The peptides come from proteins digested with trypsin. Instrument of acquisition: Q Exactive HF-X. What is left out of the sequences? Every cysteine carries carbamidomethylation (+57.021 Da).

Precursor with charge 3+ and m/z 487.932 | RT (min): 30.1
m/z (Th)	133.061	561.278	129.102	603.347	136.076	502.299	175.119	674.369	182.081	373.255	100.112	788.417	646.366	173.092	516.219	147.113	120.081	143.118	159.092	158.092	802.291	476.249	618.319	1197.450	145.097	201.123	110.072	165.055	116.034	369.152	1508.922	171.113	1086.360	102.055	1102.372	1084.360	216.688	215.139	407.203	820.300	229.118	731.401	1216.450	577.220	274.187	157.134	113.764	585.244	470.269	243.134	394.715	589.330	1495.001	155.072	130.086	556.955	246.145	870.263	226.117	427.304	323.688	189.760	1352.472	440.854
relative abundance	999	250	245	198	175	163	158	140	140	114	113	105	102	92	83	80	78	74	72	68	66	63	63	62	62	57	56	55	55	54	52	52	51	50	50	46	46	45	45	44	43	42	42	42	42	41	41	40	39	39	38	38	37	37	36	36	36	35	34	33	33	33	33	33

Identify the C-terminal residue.
R, arginine.

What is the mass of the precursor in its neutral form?
Result 1460.774 Da; calc: (m/z − 1.00728) × 3.

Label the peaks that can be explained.
y1 175.12
y2 274.19
y3 373.26
y4 502.30
y5 603.35
y7^2+ 394.72
b3 407.20
b5 561.28
b6 674.37
y1-17 158.09
a6 646.37
immonium E 102.06
immonium Y 136.08

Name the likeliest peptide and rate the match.
1. SRYPGLNATEVVR, probability 99%